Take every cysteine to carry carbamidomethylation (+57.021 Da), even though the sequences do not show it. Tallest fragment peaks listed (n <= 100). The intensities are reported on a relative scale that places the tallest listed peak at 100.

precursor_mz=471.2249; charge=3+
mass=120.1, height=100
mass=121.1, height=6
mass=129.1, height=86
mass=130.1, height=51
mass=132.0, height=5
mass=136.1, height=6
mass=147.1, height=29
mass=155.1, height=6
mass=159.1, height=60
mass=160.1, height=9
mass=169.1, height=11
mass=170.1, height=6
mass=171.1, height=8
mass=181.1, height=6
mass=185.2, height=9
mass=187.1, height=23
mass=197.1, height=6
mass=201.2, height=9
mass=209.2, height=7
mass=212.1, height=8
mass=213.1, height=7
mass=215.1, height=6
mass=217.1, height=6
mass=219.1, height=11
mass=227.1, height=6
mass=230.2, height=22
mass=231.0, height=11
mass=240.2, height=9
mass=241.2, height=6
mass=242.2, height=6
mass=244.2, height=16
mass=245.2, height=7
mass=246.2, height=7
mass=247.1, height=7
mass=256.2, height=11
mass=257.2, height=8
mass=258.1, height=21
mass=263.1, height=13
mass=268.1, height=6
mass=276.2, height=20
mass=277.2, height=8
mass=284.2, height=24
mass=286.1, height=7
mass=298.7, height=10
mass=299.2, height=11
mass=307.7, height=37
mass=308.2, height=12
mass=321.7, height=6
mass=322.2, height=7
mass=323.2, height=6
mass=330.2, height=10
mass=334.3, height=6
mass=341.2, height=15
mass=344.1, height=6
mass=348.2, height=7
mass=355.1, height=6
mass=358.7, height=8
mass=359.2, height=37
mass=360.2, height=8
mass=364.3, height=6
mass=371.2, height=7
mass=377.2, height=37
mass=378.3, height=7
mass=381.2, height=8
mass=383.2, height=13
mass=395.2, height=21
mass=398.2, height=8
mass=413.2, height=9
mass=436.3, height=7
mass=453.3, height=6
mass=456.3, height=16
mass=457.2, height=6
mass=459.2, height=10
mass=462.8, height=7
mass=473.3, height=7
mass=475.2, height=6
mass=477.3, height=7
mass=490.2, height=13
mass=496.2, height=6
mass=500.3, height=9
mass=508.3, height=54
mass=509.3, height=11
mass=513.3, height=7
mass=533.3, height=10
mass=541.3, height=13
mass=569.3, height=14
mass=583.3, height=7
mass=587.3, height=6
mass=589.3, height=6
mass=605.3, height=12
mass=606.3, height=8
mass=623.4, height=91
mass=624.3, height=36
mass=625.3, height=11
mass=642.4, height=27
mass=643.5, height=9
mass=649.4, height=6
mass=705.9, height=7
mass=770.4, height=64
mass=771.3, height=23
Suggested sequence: TKEPWFDMTEK (0.99)
Mods: none; Formula: C64H94N14O20S; Precursor mass error: +2.8 ppm; Protein's organism: Nitrosopumilus maritimus; Measured neutral mass: 1410.653 Da
What each peak is: 147.1 y1; 276.2 y2; 377.2 y3; 508.3 y4; 623.4 y5; 770.4 y6; 230.2 b2; 359.2 b3; 456.3 b4; 642.4 b5; 321.7 b5²⁺; 395.2 b6²⁺; 129.1 y1-H2O; 258.1 y2-H2O; 212.1 b2-H2O; 341.2 b3-H2O; 120.1 F immonium; 159.1 W immonium; 378.3 y3 13C; 457.2 b4 13C; 509.3 y4 13C; 624.3 y5 13C; 643.5 b5 13C; 771.3 y6 13C

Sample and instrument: The material is from Nitrosopumilus maritimus SCM1. Sample conditions: strain: SCM1; material: whole cells; medium: trace metal clean medium with 1 mM ammonia. The protease used was trypsin. Mass spectrometer used: Orbitrap Fusion. Fragment tolerance: 0.5 m/z.